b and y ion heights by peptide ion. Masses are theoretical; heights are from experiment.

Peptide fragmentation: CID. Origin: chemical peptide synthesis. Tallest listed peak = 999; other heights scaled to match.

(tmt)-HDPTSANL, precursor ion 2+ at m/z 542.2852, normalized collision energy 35
246.145	40	y2
340.682	20	b4++
367.229	20	b1
384.198	10	b5++
419.716	70	b6++
476.738	999	b7++
482.256	100	b2
505.262	30	y5
602.314	60	y6
680.357	50	b4
717.341	10	y7
767.389	30	b5
838.426	100	b6
952.469	10	b7

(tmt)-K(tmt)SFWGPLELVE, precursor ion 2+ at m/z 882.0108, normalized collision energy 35
532.818	40	b5++
581.345	30	b6++
587.428	20	b1
637.887	190	b7++
674.460	10	b2
699.392	10	y6
702.408	789	b8++
756.414	20	y7
758.950	999	b9++
808.484	939	b10++
821.529	50	b3
942.493	10	y8
1007.608	100	b4
1064.629	70	b5
1274.766	30	b7
1403.809	20	b8

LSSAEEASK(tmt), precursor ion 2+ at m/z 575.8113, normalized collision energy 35
201.123	30	b2
288.155	40	b3
332.197	30	y4++
359.193	70	b4
376.276	719	y1
432.237	30	y6++
463.308	999	y2
475.753	230	y7++
488.235	240	b5
519.269	40	y8++
534.345	729	y3
617.278	200	b6
663.387	569	y4
688.315	300	b7
775.347	200	b8
792.430	230	y5
863.467	60	y6
950.499	90	y7

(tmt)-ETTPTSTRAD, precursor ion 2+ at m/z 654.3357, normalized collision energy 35
359.213	150	b1
460.260	100	b2
462.231	30	y4
549.263	20	y5
552.298	999	b8++
561.308	330	b3
587.817	250	b9++
747.363	230	y7
759.409	160	b5
846.441	80	b6
848.411	100	y8
947.488	60	b7
949.458	240	y9

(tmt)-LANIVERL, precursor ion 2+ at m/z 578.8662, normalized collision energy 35
288.203	280	y2
315.203	90	y5++
343.254	230	b1
414.291	210	b2
417.246	30	y3
513.319	999	b7++
516.314	80	y4
528.334	230	b3
629.398	50	y5
641.418	420	b4
740.487	519	b5
743.441	160	y6
814.478	410	y7
869.529	549	b6